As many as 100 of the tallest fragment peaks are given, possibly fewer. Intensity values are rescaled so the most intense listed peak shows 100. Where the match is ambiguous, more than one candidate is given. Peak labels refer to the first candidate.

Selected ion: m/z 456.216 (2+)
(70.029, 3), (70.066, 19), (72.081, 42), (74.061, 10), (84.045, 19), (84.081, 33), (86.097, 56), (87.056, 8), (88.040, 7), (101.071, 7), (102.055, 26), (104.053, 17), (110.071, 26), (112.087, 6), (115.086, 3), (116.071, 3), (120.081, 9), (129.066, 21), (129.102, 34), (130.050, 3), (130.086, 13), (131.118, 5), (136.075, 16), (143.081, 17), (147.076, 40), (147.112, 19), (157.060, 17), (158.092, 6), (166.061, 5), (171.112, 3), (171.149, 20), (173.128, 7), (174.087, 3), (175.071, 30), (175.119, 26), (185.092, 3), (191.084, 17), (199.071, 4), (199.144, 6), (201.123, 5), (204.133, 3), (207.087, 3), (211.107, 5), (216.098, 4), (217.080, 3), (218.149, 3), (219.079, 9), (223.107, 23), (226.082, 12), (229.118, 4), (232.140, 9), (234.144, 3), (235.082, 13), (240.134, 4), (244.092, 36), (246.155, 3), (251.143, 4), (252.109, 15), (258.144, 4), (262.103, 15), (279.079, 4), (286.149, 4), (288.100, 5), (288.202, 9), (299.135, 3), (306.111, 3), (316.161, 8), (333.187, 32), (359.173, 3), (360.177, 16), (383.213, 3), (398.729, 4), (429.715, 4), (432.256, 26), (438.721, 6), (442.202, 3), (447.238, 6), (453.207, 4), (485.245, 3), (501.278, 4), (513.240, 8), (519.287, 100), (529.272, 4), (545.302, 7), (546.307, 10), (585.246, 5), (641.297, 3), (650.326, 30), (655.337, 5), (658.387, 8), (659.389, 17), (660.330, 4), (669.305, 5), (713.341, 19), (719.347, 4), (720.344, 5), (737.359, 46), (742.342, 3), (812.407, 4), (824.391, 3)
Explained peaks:
y(1)+: 175.119
y(2)+: 232.140
y(3)+: 333.187
y(4)+: 432.256
y(5)+: 519.287
y(6)+: 650.326
y(7)+: 737.359
y(8)+: 824.391
b(2)+: 175.071
b(3)+: 262.103
y(1)-NH3+: 158.092
y(3)-NH3+: 316.161
y(5)-H2O+: 501.278
y(5)-H2O++: 251.143
y(7)-H2O+: 719.347
y(7)-H2O++: 360.177
b(2)-H2O+: 157.060
b(3)-H2O+: 244.092
a(2)+: 147.076
VT-CO internal: 173.128
SM-CO internal: 191.084
VT internal: 201.123
SM internal: 219.079
VTG-H2O internal: 240.134
VTG internal: 258.144
SSM-H2O internal: 288.100
SSM internal: 306.111
imm V: 72.081
imm T: 74.061
imm M: 104.053
imm R-NH3: 112.087
Candidates, best first:
#1 SSSMSVTGR	99%
Modified residues: none; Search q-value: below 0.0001; Taxon: Mus musculus; Precursor neutral mass: 910.417 Da; Order not fixed by the main ion series: none

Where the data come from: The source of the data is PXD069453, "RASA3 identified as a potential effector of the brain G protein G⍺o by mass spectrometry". Organism: Mus musculus. Conditions of this sample: material: whole brain lysate immunoprecipitate; treatment: anti-Gαo IP, GTPγS; dose: 100 µM nucleotide; extract: gel plug in-gel tryptic digest. Proteins were cut into peptides with trypsin. The peptide ions were fragmented by HCD; the mass spectrometer was Q Exactive Plus.